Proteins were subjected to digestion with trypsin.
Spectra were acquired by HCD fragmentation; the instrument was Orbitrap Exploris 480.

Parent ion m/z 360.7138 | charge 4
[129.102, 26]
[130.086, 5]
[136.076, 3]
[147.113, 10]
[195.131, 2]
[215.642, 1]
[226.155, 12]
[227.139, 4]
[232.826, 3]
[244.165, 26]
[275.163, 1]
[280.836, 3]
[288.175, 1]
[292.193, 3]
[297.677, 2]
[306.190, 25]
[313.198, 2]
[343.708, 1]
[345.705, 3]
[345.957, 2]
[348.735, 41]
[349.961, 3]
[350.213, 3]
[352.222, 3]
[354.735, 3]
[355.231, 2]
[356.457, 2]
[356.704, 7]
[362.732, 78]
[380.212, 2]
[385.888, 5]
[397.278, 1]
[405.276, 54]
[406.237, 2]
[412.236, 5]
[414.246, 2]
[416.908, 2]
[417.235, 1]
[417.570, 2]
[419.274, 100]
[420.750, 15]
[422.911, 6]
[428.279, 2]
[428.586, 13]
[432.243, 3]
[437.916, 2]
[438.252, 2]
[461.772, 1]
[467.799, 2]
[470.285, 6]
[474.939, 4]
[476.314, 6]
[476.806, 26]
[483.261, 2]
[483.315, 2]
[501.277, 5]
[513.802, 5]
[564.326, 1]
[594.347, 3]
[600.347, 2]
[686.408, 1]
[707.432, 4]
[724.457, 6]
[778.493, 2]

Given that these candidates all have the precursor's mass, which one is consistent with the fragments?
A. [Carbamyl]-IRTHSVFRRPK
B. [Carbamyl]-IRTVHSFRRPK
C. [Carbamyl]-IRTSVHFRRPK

Answer C: [Carbamyl]-IRTSVHFRRPK. Looking at matched b and y ions, we get 8 for A, 8 for B and 13 for C.

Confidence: strong, 85%
Interpreted peaks: a1 at 129.102, y1-NH3 at 130.086, y1 at 147.113, y2-H2O at 226.155, y2-NH3 at 227.139, y2 at 244.165, y6^3 at 280.836, b2 at 313.198, y5-NH3^2 at 343.708, y5^2 at 352.222, parent-NH3^4 at 356.457, y6-NH3^2 at 412.236, b3 at 414.246, y6^2 at 420.750, y10^3 at 428.586, y7-NH3^2 at 461.772, y7^2 at 470.285, b4 at 501.277, y8^2 at 513.802, y9^2 at 564.326, b5 at 600.347, y5-NH3 at 686.408